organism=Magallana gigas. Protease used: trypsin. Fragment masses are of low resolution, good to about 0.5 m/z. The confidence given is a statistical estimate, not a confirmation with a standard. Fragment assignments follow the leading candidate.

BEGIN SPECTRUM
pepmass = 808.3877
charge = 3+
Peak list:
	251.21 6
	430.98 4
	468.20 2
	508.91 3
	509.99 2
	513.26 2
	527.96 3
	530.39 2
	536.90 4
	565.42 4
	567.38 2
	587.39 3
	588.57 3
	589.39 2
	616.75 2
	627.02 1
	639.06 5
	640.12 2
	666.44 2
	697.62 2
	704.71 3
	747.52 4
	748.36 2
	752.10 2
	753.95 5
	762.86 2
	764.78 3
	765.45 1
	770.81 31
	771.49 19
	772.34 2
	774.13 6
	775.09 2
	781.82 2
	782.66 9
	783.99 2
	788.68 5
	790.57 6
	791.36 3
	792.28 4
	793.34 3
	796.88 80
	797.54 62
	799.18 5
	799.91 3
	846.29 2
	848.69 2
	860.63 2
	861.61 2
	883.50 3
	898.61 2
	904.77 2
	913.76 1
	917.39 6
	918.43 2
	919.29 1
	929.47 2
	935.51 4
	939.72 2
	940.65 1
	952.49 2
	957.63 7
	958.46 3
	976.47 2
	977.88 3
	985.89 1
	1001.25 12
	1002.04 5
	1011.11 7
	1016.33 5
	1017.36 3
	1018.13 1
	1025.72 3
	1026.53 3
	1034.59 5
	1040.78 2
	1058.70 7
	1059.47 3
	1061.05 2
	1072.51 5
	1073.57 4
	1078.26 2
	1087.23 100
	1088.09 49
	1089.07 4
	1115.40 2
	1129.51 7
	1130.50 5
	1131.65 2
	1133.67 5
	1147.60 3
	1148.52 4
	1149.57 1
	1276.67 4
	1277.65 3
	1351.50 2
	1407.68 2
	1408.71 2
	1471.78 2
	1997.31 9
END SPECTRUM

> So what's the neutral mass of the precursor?
The expression (m/z − 1.00728) × 3 evaluates to 2422.141 Da.

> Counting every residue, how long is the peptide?
22 residues.

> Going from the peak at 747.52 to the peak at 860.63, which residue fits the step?
gap=113.11; residue=leucine or isoleucine (L/I); residue mass=113.08

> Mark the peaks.
y6 at 587.39, y7 at 747.52, y8 at 860.63, y10 at 1072.51, y10(2+) at 536.90, y11(2+) at 565.42, y12 at 1276.67, y13 at 1407.68, y14(2+) at 753.95, y18(2+) at 1001.25, y19(2+) at 1058.70, y20(2+) at 1087.23, y21(3+) at 770.81, b2 at 251.21, b8 at 917.39, b9 at 1016.33, b9(2+) at 508.91, b10 at 1147.60, b14(2+) at 782.66, y5-17 at 513.26, y7 13C at 748.36, b8 13C at 918.43, b9 13C at 1017.36, y10 13C at 1073.57, y12 13C at 1277.65, y13 13C at 1408.71

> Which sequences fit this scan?
LHGDSPYFVMFGPDIC(cam)GPGTKK, 0.99

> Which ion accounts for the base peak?
m/z 1087.23 is y20(2+): the last 20 residues (GDSPYFVMFGPDICGPGTKK), charge 2+.